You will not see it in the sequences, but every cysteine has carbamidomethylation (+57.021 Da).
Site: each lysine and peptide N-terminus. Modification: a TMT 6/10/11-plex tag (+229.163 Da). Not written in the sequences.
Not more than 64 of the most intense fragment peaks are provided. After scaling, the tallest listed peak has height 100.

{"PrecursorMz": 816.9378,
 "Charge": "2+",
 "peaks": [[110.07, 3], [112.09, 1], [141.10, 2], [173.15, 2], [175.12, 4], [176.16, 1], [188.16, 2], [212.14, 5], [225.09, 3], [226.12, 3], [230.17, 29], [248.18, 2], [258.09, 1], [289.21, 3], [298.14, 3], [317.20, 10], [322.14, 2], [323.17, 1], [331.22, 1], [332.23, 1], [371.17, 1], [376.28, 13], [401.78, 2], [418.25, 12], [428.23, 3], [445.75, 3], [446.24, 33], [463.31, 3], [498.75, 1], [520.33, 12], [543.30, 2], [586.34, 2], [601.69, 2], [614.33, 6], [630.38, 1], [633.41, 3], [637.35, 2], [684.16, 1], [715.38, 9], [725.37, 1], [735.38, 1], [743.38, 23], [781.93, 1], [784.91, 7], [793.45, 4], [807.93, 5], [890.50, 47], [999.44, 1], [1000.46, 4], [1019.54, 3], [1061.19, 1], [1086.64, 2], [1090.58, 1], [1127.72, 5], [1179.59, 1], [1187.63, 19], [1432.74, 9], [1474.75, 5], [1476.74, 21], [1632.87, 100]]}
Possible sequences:
1. SEPAEPCIGSK [very high, 99%]
Mods: only the fixed ones | Monoisotopic mass: 1631.8595 Da | Explained intensity: 79% | From protein: Nuclear receptor-binding factor 2 (NRBF2, Q96F24) | Protein positions: 149-159 | Species: Homo sapiens
Peak identities:
230.17: cleaved tag
258.09: int(PC)
289.21: a1
298.14: int(EPA)
317.20: b1
371.17: int(PCI)
376.28: y1
418.25: a2
428.23: b2-H2O
445.75: y6^2
446.24: b2
463.31: y2
520.33: y3
543.30: b3
586.34: a4
614.33: b4
633.41: y4
715.38: a5
725.37: b5-H2O
743.38: b5
793.45: y5
807.93: precursor-H2O^2
890.50: y6
1000.46: b7
1019.54: y7
1090.58: y8
1187.63: y9
1632.87: precursor

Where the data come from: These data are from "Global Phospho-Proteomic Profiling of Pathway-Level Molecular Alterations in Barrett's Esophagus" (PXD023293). Taxonomy: Homo sapiens. Conditions of this sample: material: esophageal biopsy; multiplexed: Barrett's esophagus, paired adjacent normal and non-Barrett's control biopsies. Digestion: trypsin. MS/MS acquired on Q Exactive HF-X. The peak lists were processed by MaxQuant, which moves fragments of known charge to their 1+ m/z.